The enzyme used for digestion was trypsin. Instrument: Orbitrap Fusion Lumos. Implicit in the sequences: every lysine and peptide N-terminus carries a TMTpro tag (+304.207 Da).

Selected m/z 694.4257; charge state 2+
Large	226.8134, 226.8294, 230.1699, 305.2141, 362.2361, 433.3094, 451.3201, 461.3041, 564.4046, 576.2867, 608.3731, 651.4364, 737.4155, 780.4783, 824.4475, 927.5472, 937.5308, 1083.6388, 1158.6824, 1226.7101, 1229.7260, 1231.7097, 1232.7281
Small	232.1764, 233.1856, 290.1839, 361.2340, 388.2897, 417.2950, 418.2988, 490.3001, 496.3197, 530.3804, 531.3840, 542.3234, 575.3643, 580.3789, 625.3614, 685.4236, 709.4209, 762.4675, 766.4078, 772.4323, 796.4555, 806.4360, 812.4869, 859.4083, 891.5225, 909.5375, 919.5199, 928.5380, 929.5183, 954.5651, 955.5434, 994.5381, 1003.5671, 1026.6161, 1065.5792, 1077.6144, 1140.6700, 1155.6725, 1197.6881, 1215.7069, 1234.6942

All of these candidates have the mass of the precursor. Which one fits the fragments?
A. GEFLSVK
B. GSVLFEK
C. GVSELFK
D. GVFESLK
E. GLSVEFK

GVFESLK, candidate D.

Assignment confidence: almost certain
Assigned peaks: 451.32 (y1), 564.40 (y2), 651.44 (y3), 780.48 (y4), 927.55 (y5), 1026.62 (y6), 362.24 (b1), 461.30 (b2), 608.37 (b3), 737.42 (b4), 824.45 (b5), 937.53 (b6), 762.47 (y4-H2O), 909.54 (y5-H2O), 806.44 (b5-H2O), 919.52 (b6-H2O), 433.31 (a2), 580.38 (a3), 709.42 (a4), 796.46 (a5), 685.42 (parent-H2O++), 305.21 (tag ion)